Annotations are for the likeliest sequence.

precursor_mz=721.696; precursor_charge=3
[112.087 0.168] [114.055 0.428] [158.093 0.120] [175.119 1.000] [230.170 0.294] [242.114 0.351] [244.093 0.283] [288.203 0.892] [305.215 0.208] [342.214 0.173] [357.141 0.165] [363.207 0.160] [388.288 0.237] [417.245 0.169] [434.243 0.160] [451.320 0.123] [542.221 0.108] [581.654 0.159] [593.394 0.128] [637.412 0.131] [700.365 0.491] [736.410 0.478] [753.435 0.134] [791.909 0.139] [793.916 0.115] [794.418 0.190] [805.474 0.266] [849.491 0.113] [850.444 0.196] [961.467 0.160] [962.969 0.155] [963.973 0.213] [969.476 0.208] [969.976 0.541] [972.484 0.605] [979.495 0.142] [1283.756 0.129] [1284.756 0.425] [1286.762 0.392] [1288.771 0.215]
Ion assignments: 175.119 (y1 +R), 288.203 (y2 +L), 417.245 (y3 +E), 114.055 (b1 +[+42.0106]-A), 242.114 (b2 +Q), 357.141 (b3 +D), 542.221 (b5 +QG), 158.093 (y1-NH3), 753.435 (y6-CH4SO), 700.365 (parent-CH4SO+++), 112.087 (R-NH3 immonium), 305.215 (intact tag)
Potential peptides:
  [+42.0106]-AQDQGEK[+304.2071]ENPM[+15.9949]RELR, probability 0.99
Elemental formula: C82[13C]7H148N26[15N]2O32S
Explained intensity: 39%
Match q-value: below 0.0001
Protein's organism: Homo sapiens

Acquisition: The specimen is from Homo sapiens. The sample: strain: LNCaP; material: nuclear lysate. The protease used was trypsin. The peptide ions were fragmented by HCD; the mass spectrometer was Orbitrap Exploris 480.